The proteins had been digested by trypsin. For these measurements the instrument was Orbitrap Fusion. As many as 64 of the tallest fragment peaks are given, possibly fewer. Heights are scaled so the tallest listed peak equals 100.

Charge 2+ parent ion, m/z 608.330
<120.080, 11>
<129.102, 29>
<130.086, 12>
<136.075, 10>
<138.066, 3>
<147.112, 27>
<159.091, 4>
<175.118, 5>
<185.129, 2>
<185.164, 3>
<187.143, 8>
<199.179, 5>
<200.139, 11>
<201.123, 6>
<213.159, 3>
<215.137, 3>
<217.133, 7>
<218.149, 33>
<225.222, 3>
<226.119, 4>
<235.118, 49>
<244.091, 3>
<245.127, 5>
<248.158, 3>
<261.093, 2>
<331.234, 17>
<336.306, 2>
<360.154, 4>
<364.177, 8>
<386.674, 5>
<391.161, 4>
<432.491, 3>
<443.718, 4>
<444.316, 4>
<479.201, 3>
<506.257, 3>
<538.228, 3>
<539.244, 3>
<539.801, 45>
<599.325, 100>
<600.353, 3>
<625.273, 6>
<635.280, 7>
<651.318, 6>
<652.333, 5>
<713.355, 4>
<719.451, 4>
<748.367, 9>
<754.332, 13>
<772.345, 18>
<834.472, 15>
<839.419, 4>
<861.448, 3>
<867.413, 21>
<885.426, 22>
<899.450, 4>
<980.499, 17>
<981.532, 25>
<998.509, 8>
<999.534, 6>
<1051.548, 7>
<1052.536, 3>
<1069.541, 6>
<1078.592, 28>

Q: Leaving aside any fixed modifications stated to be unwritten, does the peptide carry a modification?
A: No, there is none to report.

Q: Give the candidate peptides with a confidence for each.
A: HPFDQFIIAK
Confidence in the match: firm, 99%
Also possible: none

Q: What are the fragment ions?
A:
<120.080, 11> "imm(F)"
<129.102, 29> "y1-H2O"
<130.086, 12> "y1-NH3"
<136.075, 10> "unassigned"
<138.066, 3> "unassigned"
<147.112, 27> "y1"
<159.091, 4> "unassigned"
<175.118, 5> "unassigned"
<185.129, 2> "int(IA)"
<185.164, 3> "unassigned"
<187.143, 8> "unassigned"
<199.179, 5> "unassigned"
<200.139, 11> "y2-H2O"
<201.123, 6> "y2-NH3"
<213.159, 3> "unassigned"
<215.137, 3> "unassigned"
<217.133, 7> "int(PF-CO)"
<218.149, 33> "y2"
<225.222, 3> "unassigned"
<226.119, 4> "unassigned"
<235.118, 49> "b2"
<244.091, 3> "int(DQ)"
<245.127, 5> "int(PF)"
<248.158, 3> "unassigned"
<261.093, 2> "unassigned"
<331.234, 17> "y3"
<336.306, 2> "unassigned"
<360.154, 4> "int(PFD)"
<364.177, 8> "b3-H2O"
<386.674, 5> "b6^2"
<391.161, 4> "int(FDQ)"
<432.491, 3> "unassigned"
<443.718, 4> "unassigned"
<444.316, 4> "y4"
<479.201, 3> "b4-H2O"
<506.257, 3> "unassigned"
<538.228, 3> "int(FDQF)"
<539.244, 3> "unassigned"
<539.801, 45> "y9^2"
<599.325, 100> "precursor-H2O^2"
<600.353, 3> "unassigned"
<625.273, 6> "b5"
<635.280, 7> "int(PFDQF)"
<651.318, 6> "unassigned"
<652.333, 5> "unassigned"
<713.355, 4> "unassigned"
<719.451, 4> "y6"
<748.367, 9> "int(PFDQFI)"
<754.332, 13> "b6-H2O"
<772.345, 18> "b6"
<834.472, 15> "y7"
<839.419, 4> "unassigned"
<861.448, 3> "unassigned"
<867.413, 21> "b7-H2O"
<885.426, 22> "b7"
<899.450, 4> "unassigned"
<980.499, 17> "b8-H2O"
<981.532, 25> "y8"
<998.509, 8> "b8"
<999.534, 6> "unassigned"
<1051.548, 7> "b9-H2O"
<1052.536, 3> "unassigned"
<1069.541, 6> "b9"
<1078.592, 28> "y9"